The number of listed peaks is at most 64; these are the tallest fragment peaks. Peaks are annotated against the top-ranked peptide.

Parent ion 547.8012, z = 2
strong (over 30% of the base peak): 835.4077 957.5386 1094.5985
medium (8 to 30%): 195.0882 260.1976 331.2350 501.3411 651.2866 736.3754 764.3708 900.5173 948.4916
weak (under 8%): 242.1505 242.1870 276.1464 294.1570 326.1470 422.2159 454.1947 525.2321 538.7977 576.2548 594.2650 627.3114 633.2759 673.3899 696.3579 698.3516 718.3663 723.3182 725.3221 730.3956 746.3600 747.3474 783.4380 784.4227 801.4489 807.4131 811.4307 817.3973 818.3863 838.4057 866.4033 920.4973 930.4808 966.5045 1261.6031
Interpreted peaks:
260.20  y2 +LK
331.24  y3 +A
501.34  y5 +GI
673.39  y7 +GD
801.45  y8 +Q
900.52  y9 +V
957.54  y10 +G
195.09  b2 +HG
294.16  b3 +V
422.22  b4 +Q
594.27  b6 +GD
651.29  b7 +G
326.15  b7^2
764.37  b8 +I
835.41  b9 +A
948.49  b10 +L
242.19  y2-H2O
783.44  y8-H2O
784.42  y8-NH3
276.15  b3-H2O
576.25  b6-H2O
633.28  b7-H2O
746.36  b8-H2O
747.35  b8-NH3
817.40  b9-H2O
818.39  b9-NH3
930.48  b10-H2O
736.38  a8
807.41  a9
920.50  a10
538.80  prec-H2O^2
1094.60  prec
242.15  GIA internal
Proposed sequence: HGVQGDGIALK, 99%
Modified residues: none
Formula: C47H79N15O15
Calculated mass: 1093.5880 Da
Mass error: -0.1 ppm
Matched intensity: 94%
Protein: Nucleoporin NUP159 (NUP159, P40477)
Precursor neutral mass: 1093.588 Da
Termini: one end was not made by the enzyme
Residues the ladder does not order: G5-D6

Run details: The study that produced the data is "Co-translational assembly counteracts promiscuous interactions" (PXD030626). Source organism: Saccharomyces cerevisiae. The sample: material: affinity pull-down eluate. The proteins underwent trypsin digestion. Instrument of acquisition: Orbitrap Fusion Lumos. The peak lists were processed by MaxQuant, which moves fragments of known charge to their 1+ m/z.